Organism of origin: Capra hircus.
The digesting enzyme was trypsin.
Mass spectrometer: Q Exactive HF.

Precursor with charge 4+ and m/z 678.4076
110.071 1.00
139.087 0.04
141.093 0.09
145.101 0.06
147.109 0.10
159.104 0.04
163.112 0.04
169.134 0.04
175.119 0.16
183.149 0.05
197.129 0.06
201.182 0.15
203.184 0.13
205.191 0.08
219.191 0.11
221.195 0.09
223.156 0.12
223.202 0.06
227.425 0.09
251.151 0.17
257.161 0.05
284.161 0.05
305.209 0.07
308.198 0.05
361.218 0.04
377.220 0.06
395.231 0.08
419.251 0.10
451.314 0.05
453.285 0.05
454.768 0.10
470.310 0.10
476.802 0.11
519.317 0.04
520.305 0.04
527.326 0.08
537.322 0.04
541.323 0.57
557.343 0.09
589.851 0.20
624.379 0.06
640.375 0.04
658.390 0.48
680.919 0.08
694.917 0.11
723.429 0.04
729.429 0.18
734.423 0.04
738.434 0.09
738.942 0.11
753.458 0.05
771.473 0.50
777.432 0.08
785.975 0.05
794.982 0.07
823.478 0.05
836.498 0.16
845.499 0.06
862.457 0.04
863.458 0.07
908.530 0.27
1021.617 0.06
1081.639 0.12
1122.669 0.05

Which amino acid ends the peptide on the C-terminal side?
Arginine, written R.

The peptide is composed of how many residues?
Peptide length = 19 residues.

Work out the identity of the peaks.
175.119 -> y1+ +R | 470.310 -> y4+ +PVV | 557.343 -> y5+ +S | 658.390 -> y6+ +T | 771.473 -> y7+ +L | 908.530 -> y8+ +H | 454.768 -> y8++ | 1021.617 -> y9+ +I | 1122.669 -> y10+ +T | 419.251 -> b1+ +[iTRAQ8plex]-N | 520.305 -> b2+ +T | 476.802 -> b3++ +K[iTRAQ8plex] | 1081.639 -> b4+ +E | 541.323 -> b4++ | 589.851 -> b5++ +P | 694.917 -> b7++ +PL | 738.434 -> b8++ +S | 794.982 -> b9++ +L | 845.499 -> b10++ +T | 257.161 -> y2-NH3+ | 453.285 -> y4-NH3+ | 640.375 -> y6-H2O+ | 753.458 -> y7-H2O+ | 729.429 -> b8-H2O++ | 785.975 -> b9-H2O++ | 836.498 -> b10-H2O++ | 169.134 -> internal PV-CO | 197.129 -> internal PV | 223.156 -> internal IH-CO | 251.151 -> internal IH | 284.161 -> internal SPV | 308.198 -> internal PPL | 395.231 -> internal PPLS | 110.071 -> H immonium | 738.942 -> b8++ isotope

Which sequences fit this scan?
[iTRAQ8plex]-NTK[iTRAQ8plex]EPPLSLTIHLTSPVVR (0.99)

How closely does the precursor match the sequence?
Calculated m/z: 678.4073; error: +0.4 ppm.